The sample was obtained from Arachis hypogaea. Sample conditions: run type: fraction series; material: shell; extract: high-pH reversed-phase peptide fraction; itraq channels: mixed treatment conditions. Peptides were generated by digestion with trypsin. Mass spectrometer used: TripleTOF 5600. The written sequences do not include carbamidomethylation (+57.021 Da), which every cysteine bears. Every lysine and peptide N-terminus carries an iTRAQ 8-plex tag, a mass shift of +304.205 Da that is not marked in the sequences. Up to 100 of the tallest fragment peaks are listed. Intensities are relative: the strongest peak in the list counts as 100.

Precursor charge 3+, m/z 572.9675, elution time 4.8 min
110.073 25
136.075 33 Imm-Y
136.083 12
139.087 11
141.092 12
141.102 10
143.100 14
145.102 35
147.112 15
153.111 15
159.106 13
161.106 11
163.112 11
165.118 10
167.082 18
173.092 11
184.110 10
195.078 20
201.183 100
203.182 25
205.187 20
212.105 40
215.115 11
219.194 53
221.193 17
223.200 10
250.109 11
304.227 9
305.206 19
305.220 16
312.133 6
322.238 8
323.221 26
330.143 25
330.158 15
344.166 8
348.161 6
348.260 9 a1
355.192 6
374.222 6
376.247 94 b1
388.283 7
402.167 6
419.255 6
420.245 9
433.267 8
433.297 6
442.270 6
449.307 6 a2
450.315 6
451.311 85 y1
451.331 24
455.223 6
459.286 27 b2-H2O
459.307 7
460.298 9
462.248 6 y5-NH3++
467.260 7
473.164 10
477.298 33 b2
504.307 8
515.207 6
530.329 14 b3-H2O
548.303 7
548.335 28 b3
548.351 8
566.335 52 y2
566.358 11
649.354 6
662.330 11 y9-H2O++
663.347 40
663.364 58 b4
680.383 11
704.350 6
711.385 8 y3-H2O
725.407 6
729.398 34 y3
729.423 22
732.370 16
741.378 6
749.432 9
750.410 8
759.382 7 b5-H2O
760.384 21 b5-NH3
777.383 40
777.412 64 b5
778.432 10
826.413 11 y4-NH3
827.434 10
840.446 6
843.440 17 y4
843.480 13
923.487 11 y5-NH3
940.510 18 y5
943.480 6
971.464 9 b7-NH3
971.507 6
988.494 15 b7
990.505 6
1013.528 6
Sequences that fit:
* ATADNPNYDK | secure, 99%
Calculated mass: 1715.8940 Da; Precursor mass error: -7.7 ppm; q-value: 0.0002; Stretches of unproven order: none